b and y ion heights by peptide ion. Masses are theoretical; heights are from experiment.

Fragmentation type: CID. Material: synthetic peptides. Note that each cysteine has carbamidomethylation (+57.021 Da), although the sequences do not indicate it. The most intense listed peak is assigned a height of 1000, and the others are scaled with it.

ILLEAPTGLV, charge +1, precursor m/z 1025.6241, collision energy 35
288.192   2 [y3] / 340.259   2 [b3] / 389.239   2 [y4] / 469.302   7 [b4] / 486.292   520 [y5]
540.339   56 [b5] / 557.329   167 [y6] / 637.392   41 [b6] / 686.372   58 [y7] / 738.440   39 [b7]
795.461   302 [b8] / 799.456   86 [y8] / 908.545   1000 [b9] / 912.540   15 [y9]

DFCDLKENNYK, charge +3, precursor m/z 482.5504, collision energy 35
147.113   2 [y1] / 263.103   105 [b2] / 269.635   2 [y4^2] / 310.176   2 [y2] / 334.156   1 [y5^2]
390.173   15 [b6^2] / 398.203   28 [y6^2] / 423.133   30 [b3] / 424.219   9 [y3] / 454.695   172 [b7^2]
454.745   172 [y7^2] / 511.716   2 [b8^2] / 512.259   179 [y8^2] / 538.160   77 [b4] / 538.262   77 [y4]
568.737   4 [b9^2] / 592.274   1000 [y9^2] / 650.269   5 [b10^2] / 651.244   7 [b5] / 665.808   20 [y10^2]
667.305   37 [y5] / 779.339   5 [b6] / 795.400   1 [y6] / 908.382   2 [b7] / 908.484   2 [y7]
1136.468   1 [b9]

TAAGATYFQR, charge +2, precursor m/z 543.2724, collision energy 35
173.092   208 [b2] / 175.119   433 [y1] / 244.129   124 [b3] / 301.151   106 [b4] / 303.178   95 [y2]
357.682   18 [y5^2] / 372.188   245 [b5] / 393.201   46 [y6^2] / 421.711   15 [y7^2] / 450.246   368 [y3]
457.230   989 [y8^2] / 473.235   123 [b6] / 492.749   80 [y9^2] / 613.309   536 [y4] / 636.299   69 [b7]
714.357   870 [y5] / 783.367   47 [b8] / 785.394   238 [y6] / 842.416   517 [y7] / 911.426   1000 [b9]
913.453   671 [y8] / 984.490   3 [y9]